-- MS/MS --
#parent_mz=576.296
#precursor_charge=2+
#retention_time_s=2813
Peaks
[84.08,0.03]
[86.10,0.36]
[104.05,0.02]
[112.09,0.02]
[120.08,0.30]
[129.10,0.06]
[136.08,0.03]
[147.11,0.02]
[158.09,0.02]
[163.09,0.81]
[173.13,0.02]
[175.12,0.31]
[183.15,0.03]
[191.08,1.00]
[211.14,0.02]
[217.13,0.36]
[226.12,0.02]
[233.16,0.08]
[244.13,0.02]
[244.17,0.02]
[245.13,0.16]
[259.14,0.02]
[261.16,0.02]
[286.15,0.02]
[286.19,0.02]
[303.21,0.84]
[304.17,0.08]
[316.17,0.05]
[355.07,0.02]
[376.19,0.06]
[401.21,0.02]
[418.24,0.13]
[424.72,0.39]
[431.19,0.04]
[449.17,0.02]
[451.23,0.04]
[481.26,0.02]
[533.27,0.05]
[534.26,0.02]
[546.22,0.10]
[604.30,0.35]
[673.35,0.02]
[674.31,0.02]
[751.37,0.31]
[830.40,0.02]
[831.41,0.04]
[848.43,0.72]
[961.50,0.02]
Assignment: [Carbamyl]-FLPFADDKR 0.99
Modified residues: carbamylation on the N-terminus
Chemical formula: C53H78N14O15
Calculated mass: 1150.5771 Da
Intensity explained: 94%
Backbone bonds with an ion: 8 of 8
Organism: Homo sapiens
Precursor neutral mass: 1150.577 Da
Identified fragments: 84.08 immonium K-NH3, 86.10 immonium L/I, 112.09 immonium R-NH3, 120.08 immonium F, 158.09 y1-NH3, 163.09 a1, 175.12 y1, 183.15 int LP-CO, 191.08 b1, 211.14 int LP, 217.13 int PF-CO, 244.13 int DK, 245.13 int PF, 286.19 y2-NH3, 303.21 y2, 304.17 b2, 316.17 int PFA, 376.19 y6²⁺, 401.21 b3, 418.24 y3, 424.72 y7²⁺, 431.19 int PFAD, 449.17 int FADD, 481.26 y8²⁺, 533.27 y4, 546.22 int PFADD, 604.30 y5, 674.31 int PFADDK, 751.37 y6, 831.41 y7-NH3, 848.43 y7, 961.50 y8

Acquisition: Sampled organism(s): Homo sapiens. Experimental condition: material: lung tissue; clinical group: lung squamous cell carcinoma tumor; method: label-free LC-MS/MS, Q Exactive, basic reversed-phase fractionation; fraction: bRPLC fraction 12. Fragmentation type: HCD.